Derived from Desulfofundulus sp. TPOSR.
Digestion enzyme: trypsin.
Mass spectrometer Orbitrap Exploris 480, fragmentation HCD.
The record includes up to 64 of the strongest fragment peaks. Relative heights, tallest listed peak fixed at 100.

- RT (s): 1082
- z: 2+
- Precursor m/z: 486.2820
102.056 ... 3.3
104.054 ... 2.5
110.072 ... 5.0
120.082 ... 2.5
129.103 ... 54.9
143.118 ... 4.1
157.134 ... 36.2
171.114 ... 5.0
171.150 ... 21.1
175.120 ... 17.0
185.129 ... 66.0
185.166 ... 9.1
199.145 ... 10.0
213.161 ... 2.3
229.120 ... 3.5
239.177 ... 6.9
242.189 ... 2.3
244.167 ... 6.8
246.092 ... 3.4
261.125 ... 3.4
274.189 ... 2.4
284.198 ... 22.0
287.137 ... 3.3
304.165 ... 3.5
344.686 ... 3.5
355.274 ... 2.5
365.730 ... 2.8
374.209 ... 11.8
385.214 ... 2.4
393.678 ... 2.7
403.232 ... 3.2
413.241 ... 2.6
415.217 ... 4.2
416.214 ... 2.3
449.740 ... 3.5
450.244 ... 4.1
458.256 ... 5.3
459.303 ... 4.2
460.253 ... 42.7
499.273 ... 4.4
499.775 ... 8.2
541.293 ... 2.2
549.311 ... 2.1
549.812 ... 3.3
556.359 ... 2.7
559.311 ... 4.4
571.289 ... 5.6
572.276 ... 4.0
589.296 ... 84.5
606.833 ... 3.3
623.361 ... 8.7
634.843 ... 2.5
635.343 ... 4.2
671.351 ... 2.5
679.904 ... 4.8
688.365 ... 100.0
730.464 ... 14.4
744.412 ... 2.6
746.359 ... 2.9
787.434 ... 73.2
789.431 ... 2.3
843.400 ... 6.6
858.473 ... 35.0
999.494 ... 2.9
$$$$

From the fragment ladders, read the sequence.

Neutral mass 970.549 Da (precursor m/z 486.2820, 2+).

y fragments, read from the C-terminus, starting with one water and one proton (19.018):
y1 175.120: +156.102 = R
y2 304.165: +129.045 = E
y3 403.232: +99.067 = V
y4 460.253: +57.021 = G
y5 589.296: +129.043 = E
y6 688.365: +99.069 = V
y7 787.434: +99.069 = V
y8 858.473: +71.039 = A
Between the last y ion and the whole peptide (MH+): 113.08 = L/I

Reading the b ions from the N-terminus, with a proton (1.007) as the start:
b2 185.129: +184.122 = possibly A + L/I (order not shown)
b3 284.198: +99.069 = V

LAVVEGVER, calculated mass 970.545 Da, is the peptide that was matched. Caveat: nothing in these steps tells L from I.

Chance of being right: 99%
Peak identities:
| m/z | ion |
|---|---|
| 102.056 | E immonium |
| 143.118 | internal AV-CO |
| 157.134 | a2 |
| 171.114 | internal AV |
| 171.150 | internal VV-CO |
| 175.120 | y1 |
| 185.129 | b2 |
| 199.145 | internal VV |
| 229.120 | internal VE |
| 284.198 | b3 |
| 287.137 | y2-NH3 |
| 304.165 | y2 |
| 344.686 | y6 2+ |
| 403.232 | y3 |
| 460.253 | y4 |
| 571.289 | y5-H2O |
| 572.276 | y5-NH3 |
| 589.296 | y5 |
| 688.365 | y6 |
| 787.434 | y7 |
| 858.473 | y8 |